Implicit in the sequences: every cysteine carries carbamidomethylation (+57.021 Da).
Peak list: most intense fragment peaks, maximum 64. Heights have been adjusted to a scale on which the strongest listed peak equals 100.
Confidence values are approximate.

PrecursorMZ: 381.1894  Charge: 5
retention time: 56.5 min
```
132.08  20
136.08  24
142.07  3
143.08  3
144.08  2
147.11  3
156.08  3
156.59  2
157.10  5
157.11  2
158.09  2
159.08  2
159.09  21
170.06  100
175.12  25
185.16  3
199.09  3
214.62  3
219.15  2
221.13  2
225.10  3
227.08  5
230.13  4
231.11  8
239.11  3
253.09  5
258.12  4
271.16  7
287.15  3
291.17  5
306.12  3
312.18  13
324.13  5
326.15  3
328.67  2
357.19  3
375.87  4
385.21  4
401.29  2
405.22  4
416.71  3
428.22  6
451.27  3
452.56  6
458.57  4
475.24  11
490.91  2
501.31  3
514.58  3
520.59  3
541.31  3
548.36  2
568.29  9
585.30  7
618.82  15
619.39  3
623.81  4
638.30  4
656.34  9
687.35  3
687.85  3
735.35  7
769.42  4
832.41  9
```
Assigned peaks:
| m/z | ion |
|---|---|
| 175.12 | y1 |
| 312.18 | y2 |
| 156.59 | y2++ |
| 475.24 | y3 |
| 638.30 | y4 |
| 735.35 | y5 |
| 832.41 | y6 |
| 416.71 | y6++ |
| 568.29 | y8++ |
| 618.82 | y9++ |
| 687.35 | y10++ |
| 458.57 | y10+++ |
| 520.59 | y12+++ |
| 157.11 | y1-H2O |
| 158.09 | y1-NH3 |
| 623.81 | b11-H2O++ |
| 324.13 | int ADH |
| 405.22 | int TFR |
| 136.08 | imm. Y |
| 159.09 | imm. W |
| 687.85 | y10++ M+1 |
Top hit: WGVADHTFRPPYYHR, probability 0.99
Modifications: none | Chemical formula: C90H120N26O21 | Monoisotopic mass: 1900.9121 Da | Precursor error: -0.8 ppm | Explained intensity: 39% | Cleavages seen: 10 of 14 | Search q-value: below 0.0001 | From protein: Homogentisate 1,2-dioxygenase (hgd, A0A8C4HIJ2) | Organism: Dicentrarchus labrax | Order taken from the database: W1-V3, A4-D5, F8-R9
Further peaks fit a co-eluting peptide: QFVLDLHSGK (3+), giving y1 147.11, y3 291.17, y4 428.22, y5 541.31, y6 656.34, y7 769.42

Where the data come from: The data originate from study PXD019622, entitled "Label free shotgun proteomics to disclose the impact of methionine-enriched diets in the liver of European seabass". The specimen is from Dicentrarchus labrax. Liver protein extracted in urea/thiourea/CHAPS, 2-D cleanup, SP3 preparation, Trypsin/LysC digestion; nanoLC on 50 cm C18 EASY-Spray column coupled to Q Exactive, positive DDA top-10 HCD; TOP3 precursor-intensity label-free quantification. Conditions of this sample: material: liver; time: 85 days of feeding. The peptides come from proteins digested with trypsin. The experiment used Q Exactive as its mass spectrometer.